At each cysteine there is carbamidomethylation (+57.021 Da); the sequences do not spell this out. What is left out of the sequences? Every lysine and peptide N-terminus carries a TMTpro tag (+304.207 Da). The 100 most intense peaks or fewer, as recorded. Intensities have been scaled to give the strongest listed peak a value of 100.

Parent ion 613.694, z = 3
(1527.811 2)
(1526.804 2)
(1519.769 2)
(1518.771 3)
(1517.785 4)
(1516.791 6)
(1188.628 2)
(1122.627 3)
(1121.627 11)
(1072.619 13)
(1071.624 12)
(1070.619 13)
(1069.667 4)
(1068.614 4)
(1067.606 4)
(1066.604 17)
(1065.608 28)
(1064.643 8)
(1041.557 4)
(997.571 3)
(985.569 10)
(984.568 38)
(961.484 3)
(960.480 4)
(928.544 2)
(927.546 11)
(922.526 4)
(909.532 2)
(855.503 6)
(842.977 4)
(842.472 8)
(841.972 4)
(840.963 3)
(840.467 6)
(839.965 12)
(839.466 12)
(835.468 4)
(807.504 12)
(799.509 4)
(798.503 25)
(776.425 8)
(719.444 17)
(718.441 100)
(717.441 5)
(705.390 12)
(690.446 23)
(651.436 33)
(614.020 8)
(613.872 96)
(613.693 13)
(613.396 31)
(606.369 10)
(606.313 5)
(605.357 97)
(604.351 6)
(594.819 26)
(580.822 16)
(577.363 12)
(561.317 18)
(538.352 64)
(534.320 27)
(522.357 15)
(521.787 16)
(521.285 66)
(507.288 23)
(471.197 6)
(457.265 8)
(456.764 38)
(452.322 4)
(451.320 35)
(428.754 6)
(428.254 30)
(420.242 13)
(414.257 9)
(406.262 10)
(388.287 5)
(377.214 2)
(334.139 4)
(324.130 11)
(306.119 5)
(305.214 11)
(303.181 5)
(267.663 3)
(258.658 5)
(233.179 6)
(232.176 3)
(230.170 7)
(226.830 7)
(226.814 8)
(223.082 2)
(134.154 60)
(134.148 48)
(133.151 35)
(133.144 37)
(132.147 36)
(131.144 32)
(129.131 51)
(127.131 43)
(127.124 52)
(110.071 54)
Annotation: 451.320 [y1 +K]; 538.352 [y2 +S]; 651.436 [y3 +L]; 798.503 [y4 +F]; 927.546 [y5 +E]; 984.568 [y6 +G]; 1121.627 [y7 +H]; 561.317 [y7++]; 406.262 [b1 +T]; 534.320 [b2 +Q]; 605.357 [b3 +A]; 718.441 [b4 +I]; 855.503 [b5 +H]; 428.254 [b5++]; 456.764 [b6++ +G]; 1041.557 [b7 +E]; 521.285 [b7++]; 1188.628 [b8 +F]; 594.819 [b8++]; 909.532 [y5-H2O]; 577.363 [a3]; 690.446 [a4]; 613.693 [prec+++]; 306.119 [internal HGE-H2O]; 324.130 [internal HGE]; 334.139 [internal GEF]; 471.197 [internal HGEF]; 110.071 [imm. H]; 305.214 [intact tag]; 127.124 [reporter]; 127.131 [reporter]; 129.131 [reporter]; 131.144 [reporter]; 132.147 [reporter]; 133.144 [reporter]; 133.151 [reporter]; 134.148 [reporter]; 134.154 [reporter]; 428.754 [b5++ M+1]; 452.322 [y1 M+1]; 457.265 [b6++ M+1]; 521.787 [b7++ M+1]; 719.444 [b4 M+1]; 799.509 [y4 M+1]; 928.544 [y5 M+1]; 985.569 [y6 M+1]; 1122.627 [y7 M+1]
Proposed peptides:
* TQAIHGEFLSK	very high, 99%
PTMs: only the fixed ones; Elemental formula: C71[13C]14H137N17[15N]4O23; Theoretical neutral mass: 1838.0547 Da; Intensity explained: 71%; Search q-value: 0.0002; From protein: Cys/Met metabolism lyase (PLP-dependent) (Bd1386, Q6MN74); Protein's organism: Bdellovibrio bacteriovorus; Observed mass: 1838.060 Da; Order not fixed by the main ion series: none

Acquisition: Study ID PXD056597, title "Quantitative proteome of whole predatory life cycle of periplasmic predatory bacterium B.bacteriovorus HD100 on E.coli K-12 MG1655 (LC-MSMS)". The sample material stems from Bdellovibrio bacteriovorus HD100. The sample: strain: HD100 and K-12 MG1655; material: cell pellet; genotype: wild type; medium: Ca/HEPES buffer. Proteins were digested with trypsin. What were the spectra measured on? Orbitrap Fusion Lumos.